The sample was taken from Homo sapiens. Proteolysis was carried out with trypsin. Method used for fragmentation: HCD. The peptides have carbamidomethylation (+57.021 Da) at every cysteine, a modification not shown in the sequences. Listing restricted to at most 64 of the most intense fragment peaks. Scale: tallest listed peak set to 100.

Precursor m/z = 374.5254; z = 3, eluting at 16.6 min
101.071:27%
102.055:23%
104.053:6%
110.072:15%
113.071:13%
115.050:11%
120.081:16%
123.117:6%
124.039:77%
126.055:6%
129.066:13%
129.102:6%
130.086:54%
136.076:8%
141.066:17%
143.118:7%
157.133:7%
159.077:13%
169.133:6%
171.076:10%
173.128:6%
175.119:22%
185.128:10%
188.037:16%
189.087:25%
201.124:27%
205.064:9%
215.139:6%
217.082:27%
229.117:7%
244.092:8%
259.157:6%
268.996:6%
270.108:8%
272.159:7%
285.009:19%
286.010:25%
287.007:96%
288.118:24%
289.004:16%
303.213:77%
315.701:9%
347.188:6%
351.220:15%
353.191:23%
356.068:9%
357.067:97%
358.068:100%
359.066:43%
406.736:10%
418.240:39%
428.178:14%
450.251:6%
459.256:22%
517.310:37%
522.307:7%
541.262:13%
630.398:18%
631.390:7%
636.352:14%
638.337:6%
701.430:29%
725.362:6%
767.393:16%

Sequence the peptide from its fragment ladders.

Neutral precursor mass: 1120.554 Da, from m/z 374.5254 at charge 3+.

y ladder from the C-terminus, baseline water + proton = 19.018:
y1 175.119: +156.101 = R
y2 303.213: +128.094 = K
y3 418.240: +115.027 = D
y4 517.310: +99.070 = V
y5 630.398: +113.088 = L/I
y6 701.430: +71.032 = A
What is left from the last y ion to MH+: 420.13 = a gap (residues unknown)

Partial sequence: {420.13}ALVDKR. Leu and Ile weigh the same, so both are written L.

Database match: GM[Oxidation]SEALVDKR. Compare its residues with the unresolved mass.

The gap of 420.13 is GM[Oxidation]SE, calculated 420.131.
Peptide mass: 1120.555 Da (calculated).

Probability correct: 0.99
Labelled peaks:
* 303.213 = y2+
* 418.240 = y3+
* 517.310 = y4+
* 701.430 = y6+
* 288.118 = int(SEA)
* 102.055 = imm E
* 353.191 = precursor-CH4SO+++
* 175.119 = y1+
* 459.256 = y8++
* 630.398 = y5+
* 141.066 = b2-CH4SO+
* 351.220 = y6++
* 428.178 = b5-CH4SO+
* 541.262 = b6-CH4SO+
* 406.736 = y7-H2O++
* 205.064 = b2+
* 315.701 = y5++
* 270.108 = int(SEA-H2O)
* 104.053 = imm M
* 450.251 = y8-H2O++
* 259.157 = y4++